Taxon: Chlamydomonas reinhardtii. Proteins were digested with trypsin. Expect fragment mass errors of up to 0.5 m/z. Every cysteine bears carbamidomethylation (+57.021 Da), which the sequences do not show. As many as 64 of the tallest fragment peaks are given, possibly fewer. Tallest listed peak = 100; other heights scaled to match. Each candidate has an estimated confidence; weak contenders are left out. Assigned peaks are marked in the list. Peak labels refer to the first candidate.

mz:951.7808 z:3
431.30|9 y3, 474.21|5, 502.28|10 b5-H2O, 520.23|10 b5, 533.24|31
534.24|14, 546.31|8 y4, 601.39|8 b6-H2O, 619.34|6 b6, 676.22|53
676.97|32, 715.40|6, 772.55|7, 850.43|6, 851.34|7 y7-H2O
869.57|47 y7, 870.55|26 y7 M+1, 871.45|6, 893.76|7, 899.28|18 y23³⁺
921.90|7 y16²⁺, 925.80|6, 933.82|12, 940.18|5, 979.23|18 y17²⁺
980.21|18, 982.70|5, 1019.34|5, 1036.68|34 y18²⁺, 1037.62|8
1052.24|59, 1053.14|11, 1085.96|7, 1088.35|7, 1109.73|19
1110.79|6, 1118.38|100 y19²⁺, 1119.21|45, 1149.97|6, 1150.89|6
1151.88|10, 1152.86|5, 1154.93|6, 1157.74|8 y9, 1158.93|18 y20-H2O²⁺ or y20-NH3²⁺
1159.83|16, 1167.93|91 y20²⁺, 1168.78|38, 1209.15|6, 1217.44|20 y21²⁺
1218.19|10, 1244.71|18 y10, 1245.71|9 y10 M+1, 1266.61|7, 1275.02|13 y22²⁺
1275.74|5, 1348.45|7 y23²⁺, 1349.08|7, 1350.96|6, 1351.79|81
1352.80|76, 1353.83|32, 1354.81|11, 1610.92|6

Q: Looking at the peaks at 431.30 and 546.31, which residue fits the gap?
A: Difference 115.01, in line with aspartate (D) (residue mass 115.03).

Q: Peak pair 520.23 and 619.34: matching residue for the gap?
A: With a residue mass of 99.07, valine (V) matches the gap of 99.11.

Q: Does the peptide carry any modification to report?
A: No, there is none to report.

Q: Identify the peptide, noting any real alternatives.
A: GTFDVVYDNNGKDLASCQPLIDHFK, 99%